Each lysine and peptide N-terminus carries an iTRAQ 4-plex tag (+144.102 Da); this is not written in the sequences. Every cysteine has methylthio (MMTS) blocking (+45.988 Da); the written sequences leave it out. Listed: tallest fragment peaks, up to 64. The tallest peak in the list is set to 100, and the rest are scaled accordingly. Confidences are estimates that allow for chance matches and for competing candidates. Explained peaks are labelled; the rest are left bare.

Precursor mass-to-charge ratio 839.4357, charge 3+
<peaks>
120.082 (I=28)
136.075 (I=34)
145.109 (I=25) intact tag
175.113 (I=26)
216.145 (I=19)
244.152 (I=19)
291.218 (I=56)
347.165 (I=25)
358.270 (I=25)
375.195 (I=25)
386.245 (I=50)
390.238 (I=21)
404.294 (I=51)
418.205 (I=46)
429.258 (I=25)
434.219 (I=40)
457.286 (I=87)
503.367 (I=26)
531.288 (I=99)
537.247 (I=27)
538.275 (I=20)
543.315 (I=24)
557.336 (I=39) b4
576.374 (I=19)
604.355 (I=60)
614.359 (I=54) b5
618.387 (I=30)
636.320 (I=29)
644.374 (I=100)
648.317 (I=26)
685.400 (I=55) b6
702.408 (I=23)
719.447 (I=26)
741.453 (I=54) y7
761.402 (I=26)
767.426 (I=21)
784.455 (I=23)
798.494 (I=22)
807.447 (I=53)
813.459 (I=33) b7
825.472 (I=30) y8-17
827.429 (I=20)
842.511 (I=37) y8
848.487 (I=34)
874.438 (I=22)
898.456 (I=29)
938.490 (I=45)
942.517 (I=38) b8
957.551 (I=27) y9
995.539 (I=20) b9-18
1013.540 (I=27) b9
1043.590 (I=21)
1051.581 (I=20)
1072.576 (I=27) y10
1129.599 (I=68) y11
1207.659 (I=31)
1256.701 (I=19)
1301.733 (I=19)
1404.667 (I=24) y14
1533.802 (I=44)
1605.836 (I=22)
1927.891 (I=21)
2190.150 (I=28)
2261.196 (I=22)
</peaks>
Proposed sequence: VLAEGAQEAVGSMGDDTPVAVLSR (99%)
Modifications: only the fixed ones
Molecular formula: C103[13C]3H178N29[15N]O38S
Calculated mass: 2515.2710 Da
Error: +5.7 ppm
Explained intensity: 26%
Bond coverage: 12 of 23
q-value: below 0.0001
Protein match: Glutamate synthase large subunit (DN052_03995, A0A2W1KSB4)
Observed mass: 2515.285 Da
Stretches of unproven order: V1-E4, G11-M13, P18-R24

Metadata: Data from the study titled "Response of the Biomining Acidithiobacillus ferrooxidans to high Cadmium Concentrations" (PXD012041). Organism of origin: Acidithiobacillus ferrooxidans ATCC 53993. Sample details: strain: ATCC 53993; material: cells; itraq mix: control (114), adapted to 100 mM CdSO4 (115), 60 min shock in 75 mM CdSO4 (116). The peptides result from digestion with trypsin. Run on TripleTOF 5600.